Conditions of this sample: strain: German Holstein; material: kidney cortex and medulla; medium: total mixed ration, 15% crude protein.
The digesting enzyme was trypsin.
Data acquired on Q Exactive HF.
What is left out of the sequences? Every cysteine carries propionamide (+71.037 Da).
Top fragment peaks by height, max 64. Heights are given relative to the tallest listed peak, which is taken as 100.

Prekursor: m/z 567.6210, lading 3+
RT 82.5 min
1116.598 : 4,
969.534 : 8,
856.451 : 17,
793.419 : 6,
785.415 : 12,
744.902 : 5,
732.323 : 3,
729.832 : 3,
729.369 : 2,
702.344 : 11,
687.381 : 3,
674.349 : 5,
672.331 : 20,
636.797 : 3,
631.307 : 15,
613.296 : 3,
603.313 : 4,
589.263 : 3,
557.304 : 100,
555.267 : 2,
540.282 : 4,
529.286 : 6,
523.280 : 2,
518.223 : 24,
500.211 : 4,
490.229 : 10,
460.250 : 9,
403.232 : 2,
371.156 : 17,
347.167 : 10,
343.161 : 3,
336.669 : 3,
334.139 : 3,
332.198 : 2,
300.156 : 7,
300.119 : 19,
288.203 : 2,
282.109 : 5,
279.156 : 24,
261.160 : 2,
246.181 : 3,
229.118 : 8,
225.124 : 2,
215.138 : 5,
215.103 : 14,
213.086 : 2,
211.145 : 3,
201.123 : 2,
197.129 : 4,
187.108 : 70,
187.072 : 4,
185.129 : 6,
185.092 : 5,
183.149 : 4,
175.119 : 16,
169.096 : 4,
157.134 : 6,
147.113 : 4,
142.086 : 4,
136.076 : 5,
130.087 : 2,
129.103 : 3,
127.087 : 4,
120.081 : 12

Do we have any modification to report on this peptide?
No, there is none to report.

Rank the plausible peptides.
DVPSDAFIALDPLGDR [99%]

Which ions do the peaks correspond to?
120.081 (immonium F) | 157.134 (internal IA-CO) | 175.119 (y1) | 183.149 (internal PL-CO) | 185.092 (internal PS) | 185.129 (internal IA) | 187.072 (internal DA) | 187.108 (a2) | 197.129 (internal VP) | 201.123 (internal LD-CO) | 211.145 (internal PL) | 213.086 (internal DP) | 215.103 (b2) | 229.118 (internal LD) | 261.160 (internal FI) | 279.156 (y5²⁺) | 282.109 (internal PSD-H2O) | 300.119 (internal PSD) | 300.156 (internal ALD) | 332.198 (internal AFI) | 334.139 (internal DAF) | 336.669 (y6²⁺) | 347.167 (y3) | 371.156 (internal PSDA) | 403.232 (internal AFIA) | 460.250 (y4) | 518.223 (internal PSDAF) | 540.282 (y5-NH3) | 557.304 (y5) | 631.307 (internal PSDAFI) | 672.331 (y6) | 732.323 (b7) | 785.415 (y7) | 793.419 (y15²⁺) | 856.451 (y8) | 969.534 (y9) | 1116.598 (y10)

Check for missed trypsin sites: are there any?
There are none.

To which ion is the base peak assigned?
The ion observed at m/z 557.304 is y5. It represents the last 5 residues (PLGDR), charge 1+.

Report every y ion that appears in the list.
y1, y3, y4, y5, y6, y7, y8, y9, y10 and y15.

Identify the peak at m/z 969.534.
m/z 969.534 is identified as y9, representing the last 9 residues (IALDPLGDR), charge 1+.